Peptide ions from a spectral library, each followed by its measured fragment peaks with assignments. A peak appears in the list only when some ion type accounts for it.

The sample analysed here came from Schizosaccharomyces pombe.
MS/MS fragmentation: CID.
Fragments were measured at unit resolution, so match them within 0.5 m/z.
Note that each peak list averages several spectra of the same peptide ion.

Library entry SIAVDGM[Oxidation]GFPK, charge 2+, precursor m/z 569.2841
173.10 23 a2+
201.10 25 b2+
244.10 26 y2+ or a3+
272.20 21 b3+
371.20 14 b4+
468.30 40 b5-H2O+
469.20 63 y9++
486.30 11 b5+
525.30 10 b6-H2O+
652.20 27 y6+
690.30 16 b7+
767.30 76 y7+
768.40 24 y7+ isotope
866.40 39 y8+
867.40 12 y8+ isotope
876.30 23 b9-H2O+
894.40 48 b9+
937.40 100 y9+
938.40 21 y9+ isotope
Chance of being right: 99%

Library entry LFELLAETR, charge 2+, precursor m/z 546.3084
175.10 7 y1+
261.20 23 b2+
276.20 16 y2+
390.20 19 b3+
405.40 30 y3+
476.30 76 y4+
477.30 11 y4+ isotope
503.30 29 b4+
537.00 85 precursor-H2O++
589.40 58 y5+
598.40 16 b5-H2O+
616.50 28 b5+
687.30 31 b6+
688.40 12 b6+ isotope
702.40 26 y6+
831.50 100 y7+
832.50 14 y7+ isotope
Chance of being right: 99%